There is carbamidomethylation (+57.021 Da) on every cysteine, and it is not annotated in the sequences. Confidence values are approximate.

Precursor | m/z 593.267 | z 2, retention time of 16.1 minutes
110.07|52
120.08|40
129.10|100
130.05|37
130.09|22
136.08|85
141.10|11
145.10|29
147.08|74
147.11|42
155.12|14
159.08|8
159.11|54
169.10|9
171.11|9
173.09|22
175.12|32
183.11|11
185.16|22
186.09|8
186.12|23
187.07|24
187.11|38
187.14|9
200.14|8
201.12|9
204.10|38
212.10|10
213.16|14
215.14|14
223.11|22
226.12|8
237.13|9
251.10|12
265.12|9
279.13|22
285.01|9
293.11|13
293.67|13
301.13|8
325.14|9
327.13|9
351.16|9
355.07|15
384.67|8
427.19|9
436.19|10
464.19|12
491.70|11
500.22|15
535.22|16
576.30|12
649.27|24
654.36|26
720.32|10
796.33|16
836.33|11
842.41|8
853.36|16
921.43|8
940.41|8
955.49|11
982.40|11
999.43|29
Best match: VSPNDHANFGQ (prob. 55%)
Measured neutral mass: 1184.519 Da
Identified fragments:
110.07|52 immonium H
120.08|40 immonium F
129.10|100 ?
130.05|37 y1-17
130.09|22 ?
136.08|85 ?
141.10|11 ?
145.10|29 ?
147.08|74 y1
147.11|42 ?
155.12|14 ?
159.08|8 ?
159.11|54 a2
169.10|9 b2-18
171.11|9 ?
173.09|22 ?
175.12|32 ?
183.11|11 ?
185.16|22 ?
186.09|8 y2-18
186.12|23 ?
187.07|24 y2-17
187.11|38 b2
187.14|9 ?
200.14|8 ?
201.12|9 ?
204.10|38 y2
212.10|10 ?
213.16|14 ?
215.14|14 ?
223.11|22 ?
226.12|8 ?
237.13|9 ?
251.10|12 ?
265.12|9 ?
279.13|22 ?
285.01|9 ?
293.11|13 ?
293.67|13 ?
301.13|8 ?
325.14|9 ?
327.13|9 internal PND
351.16|9 y3
355.07|15 ?
384.67|8 ?
427.19|9 ?
436.19|10 ?
464.19|12 internal PNDH
491.70|11 y9-17^2
500.22|15 y9^2
535.22|16 y10-17^2
576.30|12 ?
649.27|24 internal PNDHAN
654.36|26 ?
720.32|10 ?
796.33|16 ?
836.33|11 ?
842.41|8 ?
853.36|16 ?
921.43|8 ?
940.41|8 ?
955.49|11 ?
982.40|11 y9-17
999.43|29 y9

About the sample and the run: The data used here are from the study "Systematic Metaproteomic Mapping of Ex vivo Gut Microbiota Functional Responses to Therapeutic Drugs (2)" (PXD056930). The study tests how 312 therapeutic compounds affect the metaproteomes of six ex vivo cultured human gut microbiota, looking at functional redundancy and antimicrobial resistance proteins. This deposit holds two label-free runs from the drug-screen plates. Sample conditions: organism: human gut metagenome; material: feces (ex vivo cultured gut microbiota). The peptides come from proteins digested with trypsin. MS2 spectra: HCD, acquired on Orbitrap Exploris 480.